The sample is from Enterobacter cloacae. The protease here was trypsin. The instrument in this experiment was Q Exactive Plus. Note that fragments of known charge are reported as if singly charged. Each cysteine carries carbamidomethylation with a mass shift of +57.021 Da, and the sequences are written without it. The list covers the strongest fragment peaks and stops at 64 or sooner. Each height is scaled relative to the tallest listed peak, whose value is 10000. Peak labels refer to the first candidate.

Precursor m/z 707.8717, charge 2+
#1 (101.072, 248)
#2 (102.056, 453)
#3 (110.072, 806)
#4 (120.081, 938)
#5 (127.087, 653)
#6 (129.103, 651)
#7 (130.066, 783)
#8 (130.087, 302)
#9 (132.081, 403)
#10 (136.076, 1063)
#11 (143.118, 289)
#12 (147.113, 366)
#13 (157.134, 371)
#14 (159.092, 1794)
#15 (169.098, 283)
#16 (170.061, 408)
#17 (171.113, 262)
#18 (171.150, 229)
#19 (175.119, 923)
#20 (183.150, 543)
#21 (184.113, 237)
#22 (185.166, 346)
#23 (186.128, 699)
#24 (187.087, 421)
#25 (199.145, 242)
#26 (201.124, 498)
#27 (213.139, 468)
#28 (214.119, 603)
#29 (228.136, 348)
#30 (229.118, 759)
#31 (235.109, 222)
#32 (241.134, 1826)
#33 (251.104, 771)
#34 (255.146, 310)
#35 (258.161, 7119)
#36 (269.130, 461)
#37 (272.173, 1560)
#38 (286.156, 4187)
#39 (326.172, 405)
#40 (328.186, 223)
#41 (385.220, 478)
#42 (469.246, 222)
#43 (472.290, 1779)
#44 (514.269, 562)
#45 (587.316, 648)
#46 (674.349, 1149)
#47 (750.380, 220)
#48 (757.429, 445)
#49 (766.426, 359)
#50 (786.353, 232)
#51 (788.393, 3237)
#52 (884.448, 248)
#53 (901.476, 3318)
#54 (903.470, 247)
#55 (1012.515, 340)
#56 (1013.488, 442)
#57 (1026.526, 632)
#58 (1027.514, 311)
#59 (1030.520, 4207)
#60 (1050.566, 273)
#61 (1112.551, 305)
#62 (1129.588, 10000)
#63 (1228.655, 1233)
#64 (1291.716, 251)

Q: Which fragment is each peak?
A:
| m/z | ion |
|---|---|
| 175.119 | y1 |
| 272.173 | y2 |
| 472.290 | y4 |
| 587.316 | y5 |
| 674.349 | y6 |
| 788.393 | y7 |
| 901.476 | y8 |
| 1030.520 | y9 |
| 1129.588 | y10 |
| 1228.655 | y11 |
| 286.156 | b2 |
| 385.220 | b3 |
| 514.269 | b4 |
| 255.146 | y2-NH3 |
| 884.448 | y8-NH3 |
| 1012.515 | y9-H2O |
| 1013.488 | y9-NH3 |
| 1112.551 | y10-NH3 |
| 258.161 | a2 |
| 171.150 | internal-VV-CO |
| 199.145 | internal-VV |
| 201.124 | internal-SI |
| 228.136 | internal-LN |
| 229.118 | internal-VE |
| 328.186 | internal-VVE |
| 102.056 | E immonium |
| 159.092 | W immonium |

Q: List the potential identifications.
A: WVVELNSDSIPR (prob. 0.99)

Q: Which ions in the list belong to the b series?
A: b2, b3 and b4.